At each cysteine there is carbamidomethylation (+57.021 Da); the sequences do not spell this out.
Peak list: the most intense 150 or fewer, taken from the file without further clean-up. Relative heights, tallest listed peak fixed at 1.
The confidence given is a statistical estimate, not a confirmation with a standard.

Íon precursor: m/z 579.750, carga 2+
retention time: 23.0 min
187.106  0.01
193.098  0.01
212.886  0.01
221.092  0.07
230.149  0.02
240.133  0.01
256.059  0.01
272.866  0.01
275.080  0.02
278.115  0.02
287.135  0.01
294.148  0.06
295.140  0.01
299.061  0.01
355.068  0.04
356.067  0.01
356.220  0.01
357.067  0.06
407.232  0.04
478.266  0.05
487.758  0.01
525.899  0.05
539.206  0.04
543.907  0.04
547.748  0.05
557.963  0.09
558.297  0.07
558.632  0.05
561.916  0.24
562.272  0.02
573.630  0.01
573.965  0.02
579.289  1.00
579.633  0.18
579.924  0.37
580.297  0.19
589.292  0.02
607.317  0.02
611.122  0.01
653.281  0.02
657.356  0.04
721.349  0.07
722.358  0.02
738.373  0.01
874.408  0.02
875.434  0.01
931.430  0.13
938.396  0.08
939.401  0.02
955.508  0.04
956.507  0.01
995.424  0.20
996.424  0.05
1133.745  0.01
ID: YGGCNEALM[Oxidation]K (high, 99%)
Modifications: oxidation on M9; Molecular formula: C47H75N13O17S2; Monoisotopic mass: 1157.4845 Da; Intensity explained: 27%; Bonds covered: 8 of 9; Species: Homo sapiens; Order taken from the database: M9-K10
Explained peaks: y2 294.148, y3 407.232, y4 478.266, y5 607.317, y6 721.349, y8 938.396, y9 995.424, b2 221.092, b3 278.115, y2-CH4SO 230.149, y5-H2O 589.292, y6-CH4SO 657.356, y8-CH4SO 874.408, y9-CH4SO 931.430, a2 193.098, precursor-CH4SO++ 547.748, GGC internal 275.080, y6 13C 722.358, y8 13C 939.401, y9 13C 996.424

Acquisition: Organism: Homo sapiens. Recorded for this sample: material: exosomes (extracellular vesicles) from AML blasts; clinical group: acute myeloid leukemia; method: LC-MS/MS, Q Exactive. Fragmentation by HCD.